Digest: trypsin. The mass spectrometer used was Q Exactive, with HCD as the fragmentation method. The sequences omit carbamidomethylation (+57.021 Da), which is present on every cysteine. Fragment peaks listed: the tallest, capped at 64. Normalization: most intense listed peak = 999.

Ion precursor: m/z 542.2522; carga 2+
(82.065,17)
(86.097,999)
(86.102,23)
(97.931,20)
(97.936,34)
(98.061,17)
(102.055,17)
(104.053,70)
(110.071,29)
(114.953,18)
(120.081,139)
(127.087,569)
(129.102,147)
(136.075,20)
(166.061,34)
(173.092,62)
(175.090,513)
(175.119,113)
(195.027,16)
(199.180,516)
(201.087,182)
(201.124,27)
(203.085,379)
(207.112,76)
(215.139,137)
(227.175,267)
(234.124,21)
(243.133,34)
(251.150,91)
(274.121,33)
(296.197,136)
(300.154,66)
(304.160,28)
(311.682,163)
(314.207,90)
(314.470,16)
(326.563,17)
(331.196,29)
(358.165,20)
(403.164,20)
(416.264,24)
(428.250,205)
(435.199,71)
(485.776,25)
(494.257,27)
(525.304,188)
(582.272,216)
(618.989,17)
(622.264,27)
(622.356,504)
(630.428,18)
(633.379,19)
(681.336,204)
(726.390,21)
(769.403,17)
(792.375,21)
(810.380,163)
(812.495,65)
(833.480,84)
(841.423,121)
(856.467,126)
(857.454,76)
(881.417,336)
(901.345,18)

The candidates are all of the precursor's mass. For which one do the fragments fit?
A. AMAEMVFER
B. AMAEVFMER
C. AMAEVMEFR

Candidate B, AMAEVFMER. Matched b and y fragment ions: 8 for A, 10 for B and 8 for C.

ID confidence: 0.99
Interpreted peaks: 175.09 a2+, 203.09 b2+, 881.42 y7+, 582.27 y4+, 681.34 y5+, 810.38 y6+, 120.08 imm F, 175.12 y1+, 435.20 y3+, 104.05 imm M, 300.15 internal AEV, 274.12 b3+, 304.16 y2+, 792.38 y6-H2O+, 403.16 b4+, 102.06 imm E